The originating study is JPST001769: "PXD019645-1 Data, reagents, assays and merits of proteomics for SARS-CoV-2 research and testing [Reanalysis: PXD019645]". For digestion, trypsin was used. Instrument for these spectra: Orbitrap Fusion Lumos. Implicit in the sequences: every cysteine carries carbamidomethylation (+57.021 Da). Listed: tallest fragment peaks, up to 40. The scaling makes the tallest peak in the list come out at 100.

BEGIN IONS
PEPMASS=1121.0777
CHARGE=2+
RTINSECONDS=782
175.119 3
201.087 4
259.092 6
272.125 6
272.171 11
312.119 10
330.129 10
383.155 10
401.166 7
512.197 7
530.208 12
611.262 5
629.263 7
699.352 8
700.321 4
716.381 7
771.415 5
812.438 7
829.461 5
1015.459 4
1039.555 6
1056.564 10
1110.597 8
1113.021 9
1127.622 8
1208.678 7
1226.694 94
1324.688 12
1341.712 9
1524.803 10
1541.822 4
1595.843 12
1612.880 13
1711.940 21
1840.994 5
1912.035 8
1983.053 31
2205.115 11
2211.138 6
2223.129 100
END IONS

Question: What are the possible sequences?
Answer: EEAAEVASLDVANIISGSGRPR
Match probability: 99%
Alternatives: none found

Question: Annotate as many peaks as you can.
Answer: y1 = 175.119, internal-EA = 201.087, b2 = 259.092, internal-EAA = 272.125, y2 = 272.171, b3-H2O = 312.119, b3 = 330.129, b4-H2O = 383.155, b4 = 401.166, b5-H2O = 512.197, b5 = 530.208, b6-H2O = 611.262, y7-NH3 = 699.352, b7 = 700.321, y7 = 716.381, y15 2+ = 771.415, y8-NH3 = 812.438, y8 = 829.461, b10 = 1015.459, y10-NH3 = 1039.555, y21 2+ = 1056.564, y11-NH3 = 1110.597, y11 = 1127.622, y12-H2O = 1208.678, y12 = 1226.694, y13-NH3 = 1324.688, y13 = 1341.712, y15-NH3 = 1524.803, y15 = 1541.822, y16-NH3 = 1595.843, y16 = 1612.880, y17 = 1711.940, y18 = 1840.994, y19 = 1912.035, y20 = 1983.053